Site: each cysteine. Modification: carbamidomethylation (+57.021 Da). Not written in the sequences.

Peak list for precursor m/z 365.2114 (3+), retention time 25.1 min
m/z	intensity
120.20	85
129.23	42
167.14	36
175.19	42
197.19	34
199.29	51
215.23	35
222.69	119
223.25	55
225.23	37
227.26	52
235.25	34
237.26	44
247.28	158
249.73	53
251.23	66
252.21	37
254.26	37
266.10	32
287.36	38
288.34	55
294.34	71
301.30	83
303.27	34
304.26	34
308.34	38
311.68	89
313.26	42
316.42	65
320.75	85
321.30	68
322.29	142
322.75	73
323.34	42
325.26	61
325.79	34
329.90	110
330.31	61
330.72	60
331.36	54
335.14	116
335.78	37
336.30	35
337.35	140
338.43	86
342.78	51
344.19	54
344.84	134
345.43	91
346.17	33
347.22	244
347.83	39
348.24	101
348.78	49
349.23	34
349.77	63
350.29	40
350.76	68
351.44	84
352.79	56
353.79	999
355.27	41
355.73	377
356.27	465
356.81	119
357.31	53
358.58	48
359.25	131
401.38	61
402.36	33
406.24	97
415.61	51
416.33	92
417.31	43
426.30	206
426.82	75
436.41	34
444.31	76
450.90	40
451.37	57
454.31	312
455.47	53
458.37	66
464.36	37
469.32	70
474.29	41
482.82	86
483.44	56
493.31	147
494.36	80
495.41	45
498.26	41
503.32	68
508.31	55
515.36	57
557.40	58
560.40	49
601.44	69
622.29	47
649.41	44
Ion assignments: 175.19 [y1], 335.14 [y2], 406.24 [y3], 493.31 [y4], 247.28 [y4^2+], 320.75 [y5^2+], 355.27 [b3], 454.31 [b4], 601.44 [b5], 301.30 [b5^2+], 344.84 [b6^2+], 337.35 [b3-H2O], 359.25 [precursor-H2O^3+], 120.20 [Imm-F], 455.47 [b4 iso1]
Sequence: KIIVFSACR (prob. 0.99)
Monoisotopic mass: 1092.6114 Da
Backbone bonds with an ion: 6 of 8
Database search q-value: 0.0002
Protein's organism: Homo sapiens
Residues whose order the peaks leave open: K1-I3

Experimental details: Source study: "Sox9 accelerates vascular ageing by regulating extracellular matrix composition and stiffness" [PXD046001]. The sample comes from Homo sapiens. Conditions of this sample: strain: primary aortic vascular smooth muscle cells; material: decellularized extracellular matrix; genotype: Sox9 overexpression; treatment: EGFP-CMV-Sox9 adenovirus; cell state: young (early passage). Protease used: trypsin. MS/MS acquired on Orbitrap Fusion Lumos. Expect fragment mass errors of up to 0.5 m/z.